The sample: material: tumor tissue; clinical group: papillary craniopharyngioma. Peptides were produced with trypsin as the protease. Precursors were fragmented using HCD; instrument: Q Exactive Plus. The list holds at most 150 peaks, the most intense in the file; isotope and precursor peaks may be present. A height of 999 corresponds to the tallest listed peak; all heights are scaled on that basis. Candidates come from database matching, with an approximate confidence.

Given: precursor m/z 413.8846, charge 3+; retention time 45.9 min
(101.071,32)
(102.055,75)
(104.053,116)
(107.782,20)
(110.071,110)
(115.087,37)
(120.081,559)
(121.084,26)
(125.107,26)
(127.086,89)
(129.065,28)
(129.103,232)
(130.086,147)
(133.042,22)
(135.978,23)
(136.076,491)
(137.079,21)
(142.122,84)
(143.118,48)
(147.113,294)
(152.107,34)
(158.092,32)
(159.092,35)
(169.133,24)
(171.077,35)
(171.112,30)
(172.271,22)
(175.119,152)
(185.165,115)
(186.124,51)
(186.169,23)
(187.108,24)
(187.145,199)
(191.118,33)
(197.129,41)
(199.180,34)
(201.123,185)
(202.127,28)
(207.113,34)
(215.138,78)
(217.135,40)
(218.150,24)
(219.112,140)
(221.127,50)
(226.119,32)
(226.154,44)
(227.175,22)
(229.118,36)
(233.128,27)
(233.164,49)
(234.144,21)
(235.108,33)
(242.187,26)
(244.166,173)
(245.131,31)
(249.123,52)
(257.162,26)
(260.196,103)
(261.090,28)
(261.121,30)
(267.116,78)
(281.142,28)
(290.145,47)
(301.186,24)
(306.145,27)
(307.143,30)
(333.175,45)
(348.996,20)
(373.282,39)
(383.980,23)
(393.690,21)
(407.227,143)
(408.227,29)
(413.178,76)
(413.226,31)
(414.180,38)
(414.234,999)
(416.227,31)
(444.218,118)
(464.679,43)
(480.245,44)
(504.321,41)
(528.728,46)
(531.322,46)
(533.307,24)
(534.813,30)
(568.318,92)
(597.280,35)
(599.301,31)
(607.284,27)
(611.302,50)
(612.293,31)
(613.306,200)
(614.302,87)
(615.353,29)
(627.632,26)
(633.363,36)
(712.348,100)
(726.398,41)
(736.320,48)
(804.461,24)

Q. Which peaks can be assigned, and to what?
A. 147.113 = y1+; 260.196 = y2+; 373.282 = y3+; 187.145 = y3++; 504.321 = y4+; 633.363 = y5+; 444.218 = b4+; 607.284 = b5+; 736.320 = b6+; 129.103 = y1-H2O+; 130.086 = y1-NH3+; 242.187 = y2-H2O+; 615.353 = y5-H2O+; 416.227 = a4+; 102.055 = immonium E; 104.053 = immonium M; 136.076 = immonium Y; 137.079 = immonium Y 13C

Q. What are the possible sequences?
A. GRETYEMLLK, probability 99%